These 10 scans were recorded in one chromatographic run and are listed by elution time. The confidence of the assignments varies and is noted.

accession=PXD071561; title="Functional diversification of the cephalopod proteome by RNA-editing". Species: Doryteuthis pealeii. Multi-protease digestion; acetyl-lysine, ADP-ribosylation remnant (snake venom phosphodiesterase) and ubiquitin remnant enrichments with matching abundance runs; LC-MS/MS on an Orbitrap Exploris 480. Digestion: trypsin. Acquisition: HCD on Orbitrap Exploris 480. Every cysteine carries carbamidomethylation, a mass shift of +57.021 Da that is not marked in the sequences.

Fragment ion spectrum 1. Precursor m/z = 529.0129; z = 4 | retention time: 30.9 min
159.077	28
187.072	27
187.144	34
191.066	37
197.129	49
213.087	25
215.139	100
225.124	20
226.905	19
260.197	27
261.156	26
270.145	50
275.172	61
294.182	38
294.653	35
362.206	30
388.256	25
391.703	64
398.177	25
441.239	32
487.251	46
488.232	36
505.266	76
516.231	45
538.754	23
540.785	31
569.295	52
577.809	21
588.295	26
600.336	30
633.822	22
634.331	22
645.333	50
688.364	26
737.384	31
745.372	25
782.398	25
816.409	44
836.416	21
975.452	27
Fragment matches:
505.266 → b8^2
391.703 → b6^2
275.172 → y3
569.295 → b10^2
645.333 → b5
441.239 → b7^2
540.785 → b9^2
975.452 → b18-NH3^2
688.364 → y7
388.256 → y4
782.398 → b6
Match: M[Oxidation]REIVHVQAGQCGNQ[Deamidated]IGAK
Est. probability: 0.50
Could also be: M[Oxidation]REIVHVQAGQCGN[Deamidated]QIGAK (0.40); M[Oxidation]REIVHVQAGQ[Deamidated]CGNQIGAK (0.05)

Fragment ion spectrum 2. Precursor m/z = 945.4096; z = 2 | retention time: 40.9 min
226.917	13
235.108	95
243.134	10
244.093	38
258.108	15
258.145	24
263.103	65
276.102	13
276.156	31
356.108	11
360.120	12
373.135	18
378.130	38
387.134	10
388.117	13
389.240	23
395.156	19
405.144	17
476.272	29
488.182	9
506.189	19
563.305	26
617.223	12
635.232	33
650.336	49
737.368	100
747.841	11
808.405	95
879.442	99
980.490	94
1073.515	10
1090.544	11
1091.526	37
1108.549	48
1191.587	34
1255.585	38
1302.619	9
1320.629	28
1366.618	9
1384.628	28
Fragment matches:
737.368 → y7
879.442 → y9
808.405 → y8
235.108 → a2
980.490 → y10
263.103 → b2
650.336 → y6
1108.549 → y11
244.093 → int(DQ)
378.130 → b3
1255.585 → y12
1091.526 → y11-NH3
1191.587 → y12-CH4SO
635.232 → b5
276.156 → y2
476.272 → y4
1384.628 → y13
1320.629 → y13-CH4SO
563.305 → y5
258.145 → y2-H2O
389.240 → y3
506.189 → b4
373.135 → int(DQE)
405.144 → int(QEM[Oxidation])
258.108 → int(QE)
276.102 → int(M[Oxidation]Q)
360.120 → b3-H2O
617.223 → b5-H2O
1090.544 → y11-H2O
747.841 → y14-H2O^2
243.134 → int(LE)
387.134 → int(QEM[Oxidation]-H2O)
1366.618 → y13-H2O
488.182 → b4-H2O
Match: DFDQEM[Oxidation]QTAASSSSLEK
Est. probability: 0.99
Could also be: none found
Formula: C76H120N20O34S
Calculated mass: 1888.7997 Da
Intensity explained: 94%
Backbone bonds with an ion: 14 of 16
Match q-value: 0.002
Residues the ladder does not order: D1-F2, E16-K17

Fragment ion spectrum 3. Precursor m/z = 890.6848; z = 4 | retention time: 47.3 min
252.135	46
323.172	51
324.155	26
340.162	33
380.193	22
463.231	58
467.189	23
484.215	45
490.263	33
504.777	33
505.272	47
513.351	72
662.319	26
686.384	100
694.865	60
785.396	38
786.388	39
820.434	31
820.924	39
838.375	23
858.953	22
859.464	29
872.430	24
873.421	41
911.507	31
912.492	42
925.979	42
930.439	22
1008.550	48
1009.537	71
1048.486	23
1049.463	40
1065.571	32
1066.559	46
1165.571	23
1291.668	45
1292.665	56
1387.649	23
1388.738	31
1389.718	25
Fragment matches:
686.384 → y6
1009.537 → y9
694.865 → y13^2
463.231 → int(PGGPPG)
1292.665 → y12+i
323.172 → int(PPQ)
505.272 → y9^2
252.135 → int(GPP)
1066.559 → y10
1291.668 → y12
484.215 → b5
912.492 → y8
925.979 → y19^2
1049.463 → b12
490.263 → y4
340.162 → int(PQN)
820.434 → y16^2
1388.738 → y13
324.155 → int(PPQ[Deamidated])
467.189 → b5-NH3
838.375 → b9
1387.649 → b16
380.193 → int(GPPQ)
Match: SGPQNPQ[Deamidated]AGPGGPPSGPPQPGGPPGPPQGPPQ[Deamidated]PVQQSK
Est. probability: 0.65
Could also be: SGPQNPQ[Deamidated]AGPGGPPSGPPQPGGPPGPPQ[Deamidated]GPPQPVQQSK (0.05); other (0.30)

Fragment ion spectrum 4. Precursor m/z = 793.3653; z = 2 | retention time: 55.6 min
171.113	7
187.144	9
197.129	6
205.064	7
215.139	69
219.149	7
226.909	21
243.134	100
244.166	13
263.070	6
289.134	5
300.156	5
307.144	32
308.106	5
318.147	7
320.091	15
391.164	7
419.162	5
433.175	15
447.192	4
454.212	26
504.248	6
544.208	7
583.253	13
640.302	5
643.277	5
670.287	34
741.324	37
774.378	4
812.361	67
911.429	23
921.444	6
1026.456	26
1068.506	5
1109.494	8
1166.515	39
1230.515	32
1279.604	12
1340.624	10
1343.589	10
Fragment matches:
243.134 → b2
215.139 → a2
812.361 → y7
1166.515 → y11-CH4SO
741.324 → y6
670.287 → y5
1230.515 → y11
307.144 → y2
1026.456 → y9
454.212 → y3
911.429 → y8
433.175 → int(IGM[Oxidation]D)
320.091 → int(GM[Oxidation]D)
583.253 → y4
1279.604 → y12-CH4SO
1343.589 → y12
1109.494 → y10-CH4SO
318.147 → int(IGM[Oxidation])
205.064 → int(GM[Oxidation])
171.113 → int(IG)
263.070 → int(M[Oxidation]D)
300.156 → int(EIG)
289.134 → y2-H2O
419.162 → int(GM[Oxidation]DV)
308.106 → int(FC)
774.378 → b7
447.192 → int(EIGM[Oxidation])
Match: IEIGM[Oxidation]DVAASEFCK
Est. probability: 0.99
Could also be: none found
Formula: C67H108N16O24S2
Calculated mass: 1584.7164 Da
Intensity explained: 85%
Backbone bonds with an ion: 10 of 13
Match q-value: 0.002
Residues the ladder does not order: I1-E2, G4-M5, C13-K14

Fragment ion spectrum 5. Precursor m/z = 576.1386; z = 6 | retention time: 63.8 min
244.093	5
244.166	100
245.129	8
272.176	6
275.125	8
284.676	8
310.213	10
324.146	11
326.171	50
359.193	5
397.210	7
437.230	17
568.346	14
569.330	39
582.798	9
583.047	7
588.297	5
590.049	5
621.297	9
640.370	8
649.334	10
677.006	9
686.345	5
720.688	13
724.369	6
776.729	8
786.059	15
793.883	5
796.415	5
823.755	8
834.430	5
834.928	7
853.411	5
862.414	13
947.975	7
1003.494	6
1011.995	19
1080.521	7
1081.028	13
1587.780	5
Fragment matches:
244.166 → y2
326.171 → int(PLN[Deamidated])
569.330 → y5
1011.995 → b16^2
437.230 → b3
786.059 → b19^3
720.688 → b17^3
1081.028 → b17^2+i
324.146 → int(WH)
310.213 → int(PVL)
640.370 → y6
275.125 → int(HH)
823.755 → b20^3
1080.521 → b17^2
834.928 → b13^2+i
397.210 → int(VAPE)
272.176 → a2
359.193 → y3
244.093 → int(NE)
834.430 → b13^2
Match: IWHHTFYNELRVAPEEHPVLLTEAPLN[Deamidated]PK
Est. probability: 0.85
Could also be: other (0.15)
Formula: C161H239N41O44
Calculated mass: 3450.7725 Da
Intensity explained: 70%
Backbone bonds with an ion: 10 of 28
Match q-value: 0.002
Residues the ladder does not order: I1-H3, H4-A13, P14-E16, P18-V19, L21-E23, P25-L26, P28-K29

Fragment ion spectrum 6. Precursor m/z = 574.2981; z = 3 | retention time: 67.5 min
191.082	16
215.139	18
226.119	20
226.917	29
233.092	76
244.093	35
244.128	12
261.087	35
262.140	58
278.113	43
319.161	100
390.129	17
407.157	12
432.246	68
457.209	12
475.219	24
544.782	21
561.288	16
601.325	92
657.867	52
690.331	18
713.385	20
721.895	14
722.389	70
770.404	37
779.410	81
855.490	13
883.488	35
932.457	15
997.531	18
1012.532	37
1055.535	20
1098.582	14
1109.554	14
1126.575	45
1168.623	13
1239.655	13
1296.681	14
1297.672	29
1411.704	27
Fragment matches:
319.161 → y3
601.325 → y10^2
779.410 → y13^2
722.389 → y12^2
432.246 → y4
262.140 → y2
657.867 → y11^2
278.113 → b2
770.404 → y13-H2O^2
261.087 → b2-NH3
244.093 → int(NQ[Deamidated])
544.782 → y9^2
713.385 → y12-H2O^2
690.331 → y6
390.129 → b3-NH3
561.288 → y5
932.457 → y8
244.128 → y2-H2O
407.157 → b3
Match: YNQ[Deamidated]ILRIEEELGDK
Est. probability: 0.99
Could also be: none found
Formula: C75H121N19O27
Calculated mass: 1719.8679 Da
Intensity explained: 62%
Backbone bonds with an ion: 11 of 13
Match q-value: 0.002
Residues the ladder does not order: I7-E8, D13-K14

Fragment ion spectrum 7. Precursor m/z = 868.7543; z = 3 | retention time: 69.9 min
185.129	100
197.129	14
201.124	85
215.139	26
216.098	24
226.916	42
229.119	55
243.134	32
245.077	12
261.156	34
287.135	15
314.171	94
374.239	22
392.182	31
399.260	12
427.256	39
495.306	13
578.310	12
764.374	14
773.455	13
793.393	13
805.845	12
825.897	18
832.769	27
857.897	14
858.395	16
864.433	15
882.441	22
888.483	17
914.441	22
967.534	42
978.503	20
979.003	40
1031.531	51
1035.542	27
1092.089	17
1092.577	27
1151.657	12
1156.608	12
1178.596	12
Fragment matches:
201.124 → a2
229.119 → b2
1031.531 → y9
967.534 → y9-CH4SO
392.182 → b3
882.441 → y17-CH4SO^2
914.441 → y17^2
825.897 → y16-CH4SO^2
858.395 → y16^2+i
287.135 → int(ANT)
764.374 → y6
857.897 → y16^2
578.310 → y4
Match: DLYANTVLSGGSTMYPGIADRM[Oxidation]QK
Est. probability: 0.90
Could also be: none found
Formula: C111H178N30O38S2
Calculated mass: 2603.2360 Da
Intensity explained: 35%
Backbone bonds with an ion: 7 of 23
Residues the ladder does not order: D1-L2, A4-V7, S9-Y15, P16-I18, A19-D20, R21-K24

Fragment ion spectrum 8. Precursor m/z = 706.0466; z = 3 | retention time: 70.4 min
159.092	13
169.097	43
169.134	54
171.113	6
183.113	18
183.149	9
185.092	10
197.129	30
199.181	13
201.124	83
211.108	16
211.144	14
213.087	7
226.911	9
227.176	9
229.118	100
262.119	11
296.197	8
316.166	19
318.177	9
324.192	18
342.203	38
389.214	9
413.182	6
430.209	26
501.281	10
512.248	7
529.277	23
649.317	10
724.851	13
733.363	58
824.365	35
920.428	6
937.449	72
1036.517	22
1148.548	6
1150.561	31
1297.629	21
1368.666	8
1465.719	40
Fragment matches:
229.118 → b2
201.124 → a2
937.449 → y10
733.363 → y15^2
169.134 → int(PV-CO)
169.097 → int(PA)
1465.719 → y15
342.203 → b3
824.365 → y9
1150.561 → y12
197.129 → int(PV)
430.209 → int(PAFN)
529.277 → int(PAFNV)
1036.517 → y11
1297.629 → y13
316.166 → int(PAF)
324.192 → b3-H2O
211.108 → b2-H2O
211.144 → int(LP)
724.851 → y15-NH3^2
199.181 → int(IL-CO)
262.119 → int(FN)
649.317 → y13^2
227.176 → int(IL)
318.177 → y3
389.214 → y4
183.149 → int(LP-CO)
1368.666 → y14
920.428 → y10-NH3
Match: EVILPVPAFNVIN[Ammonia-loss]GGSHAGNK
Est. probability: 0.70
Could also be: other (0.30)

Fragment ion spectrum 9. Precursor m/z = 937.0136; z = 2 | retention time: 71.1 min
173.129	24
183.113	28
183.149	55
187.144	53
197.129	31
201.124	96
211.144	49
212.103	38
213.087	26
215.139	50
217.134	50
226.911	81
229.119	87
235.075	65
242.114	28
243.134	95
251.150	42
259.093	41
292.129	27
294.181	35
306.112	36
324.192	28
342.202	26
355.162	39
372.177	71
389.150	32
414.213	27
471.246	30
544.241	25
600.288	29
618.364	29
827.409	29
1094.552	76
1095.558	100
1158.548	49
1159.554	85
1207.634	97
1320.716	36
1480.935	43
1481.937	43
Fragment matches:
1095.558 → b11
294.181 → y2
Match: MSATFIGKSTAIQELFK selected as M+1
Est. probability: 0.40
Could also be: other (0.60)

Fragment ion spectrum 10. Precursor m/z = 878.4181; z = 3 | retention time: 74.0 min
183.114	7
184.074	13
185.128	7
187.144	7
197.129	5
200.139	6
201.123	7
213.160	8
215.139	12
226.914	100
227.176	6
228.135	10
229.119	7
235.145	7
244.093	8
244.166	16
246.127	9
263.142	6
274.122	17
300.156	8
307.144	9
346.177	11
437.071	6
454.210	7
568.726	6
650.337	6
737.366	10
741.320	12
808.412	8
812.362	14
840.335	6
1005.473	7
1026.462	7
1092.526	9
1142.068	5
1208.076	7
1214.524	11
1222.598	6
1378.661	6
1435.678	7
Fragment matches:
812.362 → y7
741.320 → y6
1214.524 → y11
307.144 → y2
454.210 → y3
1026.462 → y9
Match: TAIANAGYTAEIEIGMDVAASEFCK selected as M+1
Est. probability: 0.90
Could also be: none found
Formula: C113H178N28O40S2
Calculated mass: 2631.2197 Da
Intensity explained: 14%
Backbone bonds with an ion: 6 of 24
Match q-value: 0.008
Residues the ladder does not order: T1-I14, G15-M16, D17-V18, A20-E22, C24-K25